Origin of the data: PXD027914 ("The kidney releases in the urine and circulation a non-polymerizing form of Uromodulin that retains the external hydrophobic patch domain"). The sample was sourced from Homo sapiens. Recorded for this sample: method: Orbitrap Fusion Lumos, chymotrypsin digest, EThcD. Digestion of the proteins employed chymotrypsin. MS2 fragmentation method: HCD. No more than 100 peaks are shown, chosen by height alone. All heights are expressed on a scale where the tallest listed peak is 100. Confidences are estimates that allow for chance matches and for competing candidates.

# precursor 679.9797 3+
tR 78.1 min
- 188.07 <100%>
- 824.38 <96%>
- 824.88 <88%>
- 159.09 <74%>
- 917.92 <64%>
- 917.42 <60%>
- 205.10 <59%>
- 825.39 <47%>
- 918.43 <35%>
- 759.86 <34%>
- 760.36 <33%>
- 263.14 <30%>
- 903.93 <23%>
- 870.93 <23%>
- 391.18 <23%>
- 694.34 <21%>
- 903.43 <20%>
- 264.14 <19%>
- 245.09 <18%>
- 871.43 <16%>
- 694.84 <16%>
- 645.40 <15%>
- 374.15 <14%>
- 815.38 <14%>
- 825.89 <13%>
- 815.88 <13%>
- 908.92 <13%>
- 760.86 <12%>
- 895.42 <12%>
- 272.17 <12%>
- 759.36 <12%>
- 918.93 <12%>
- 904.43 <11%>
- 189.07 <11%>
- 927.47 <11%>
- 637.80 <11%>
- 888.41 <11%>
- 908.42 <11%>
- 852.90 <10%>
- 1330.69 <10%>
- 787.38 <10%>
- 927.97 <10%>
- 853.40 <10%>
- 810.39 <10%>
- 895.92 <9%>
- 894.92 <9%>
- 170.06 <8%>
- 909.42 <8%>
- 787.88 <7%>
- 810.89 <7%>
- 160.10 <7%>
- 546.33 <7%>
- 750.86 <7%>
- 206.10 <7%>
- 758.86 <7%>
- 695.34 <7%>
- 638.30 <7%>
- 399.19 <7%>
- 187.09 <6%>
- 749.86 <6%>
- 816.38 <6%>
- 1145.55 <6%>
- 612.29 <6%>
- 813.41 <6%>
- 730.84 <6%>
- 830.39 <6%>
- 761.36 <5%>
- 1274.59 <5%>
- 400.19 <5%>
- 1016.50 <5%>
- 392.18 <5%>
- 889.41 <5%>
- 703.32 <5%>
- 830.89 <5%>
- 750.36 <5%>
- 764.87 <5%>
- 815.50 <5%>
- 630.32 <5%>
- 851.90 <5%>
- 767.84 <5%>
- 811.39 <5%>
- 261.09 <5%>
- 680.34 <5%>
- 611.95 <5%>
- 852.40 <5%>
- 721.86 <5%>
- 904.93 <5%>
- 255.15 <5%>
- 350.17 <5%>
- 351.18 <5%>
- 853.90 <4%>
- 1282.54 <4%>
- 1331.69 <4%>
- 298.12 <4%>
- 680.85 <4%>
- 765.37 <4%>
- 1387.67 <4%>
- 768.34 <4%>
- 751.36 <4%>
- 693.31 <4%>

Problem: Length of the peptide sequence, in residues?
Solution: 15 residues.

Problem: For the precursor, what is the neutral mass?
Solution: (m/z − 1.00728) × 3 = 2036.917 Da.

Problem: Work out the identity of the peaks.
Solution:
* 159.09 = imm(W)
* 160.10 = imm(W) iso1
* 187.09 = y1-H2O
* 205.10 = y1
* 206.10 = y1 iso1
* 261.09 = int(ME)
* 391.18 = y2
* 392.18 = y2 iso1
* 630.32 = b5
* 637.80 = b10++
* 638.30 = b10++ iso1
* 694.34 = b11++
* 694.84 = b11++ iso1
* 695.34 = b11++ iso2
* 750.86 = b12-H2O++
* 751.36 = b12-H2O++ iso1
* 759.36 = b6
* 759.86 = b12++
* 760.36 = b12++ iso1
* 760.86 = b12++ iso2
* 761.36 = b12++ iso3
* 815.38 = b13-H2O++
* 815.88 = b13-H2O++ iso1
* 816.38 = b13-H2O++ iso2
* 824.38 = b13++
* 824.88 = b13++ iso1
* 825.39 = b13++ iso2
* 825.89 = b13++ iso3
* 888.41 = b7
* 889.41 = b7 iso1
* 908.42 = b14-H2O++
* 908.92 = b14-H2O++ iso1
* 909.42 = b14-H2O++ iso2
* 917.42 = b14++
* 917.92 = b14++ iso1
* 918.43 = b14++ iso2
* 918.93 = b14++ iso3
* 1016.50 = b8
* 1145.55 = b9
* 1274.59 = b10
* 1387.67 = b11

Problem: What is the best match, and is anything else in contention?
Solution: SERKEEEKEELMEWW
P(correct): 0.99

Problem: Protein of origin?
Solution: Carboxypeptidase E (CPE, P16870), residues 453 to 467.

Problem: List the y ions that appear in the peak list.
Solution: y1 and y2.

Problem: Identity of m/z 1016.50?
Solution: The identity of the m/z 1016.50 peak is b8: the first 8 residues (SERKEEEK), charge 1+.

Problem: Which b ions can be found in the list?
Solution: b5, b6, b7, b8, b9, b10, b11, b12, b13 and b14.